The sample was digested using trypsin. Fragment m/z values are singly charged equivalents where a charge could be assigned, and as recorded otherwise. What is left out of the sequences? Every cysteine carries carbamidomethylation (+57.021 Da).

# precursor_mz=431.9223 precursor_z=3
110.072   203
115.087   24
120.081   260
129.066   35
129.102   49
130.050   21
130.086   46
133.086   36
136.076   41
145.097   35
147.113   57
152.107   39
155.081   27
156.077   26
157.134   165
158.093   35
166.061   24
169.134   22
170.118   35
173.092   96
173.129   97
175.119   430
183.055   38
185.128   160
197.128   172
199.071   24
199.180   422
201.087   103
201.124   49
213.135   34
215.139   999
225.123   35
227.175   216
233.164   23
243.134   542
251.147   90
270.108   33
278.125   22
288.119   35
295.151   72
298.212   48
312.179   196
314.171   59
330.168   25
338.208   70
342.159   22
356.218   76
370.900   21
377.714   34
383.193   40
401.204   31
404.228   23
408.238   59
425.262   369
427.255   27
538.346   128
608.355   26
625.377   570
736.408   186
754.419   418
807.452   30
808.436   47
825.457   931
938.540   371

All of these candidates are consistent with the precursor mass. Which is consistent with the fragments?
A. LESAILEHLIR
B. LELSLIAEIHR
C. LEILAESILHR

LEILAESILHR, choice C. Matched b and y ions per candidate: 5 for A, 7 for B and 12 for C.

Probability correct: 0.99
Peak annotations: y1 +R (175.12), y2 +H (312.18), y3 +L (425.26), y3^2 (213.14), y4 +I (538.35), y5 +S (625.38), y6 +E (754.42), y6^2 (377.71), y7 +A (825.46), y8 +L (938.54), b2 +LE (243.13), b3 +I (356.22), y1-17 (158.09), y2-17 (295.15), y3-17 (408.24), y5-17 (608.36), y6-18 (736.41), y7-18 (807.45), y7-17 (808.44), y7-18^2 (404.23), b2-18 (225.12), b3-18 (338.21), a2 (215.14), internal-LA-28 (157.13), internal-AE-28 (173.09), internal-SI-28 (173.13), internal-LA (185.13), internal-IL-28 (199.18), internal-AE (201.09), internal-SI (201.12), internal-IL (227.18), internal-AES-18 (270.11), internal-AES (288.12), internal-ILA (298.21), internal-LAE (314.17), internal-ESI (330.17), internal-LAES (401.20), internal-EILA (427.26), imm. H (110.07)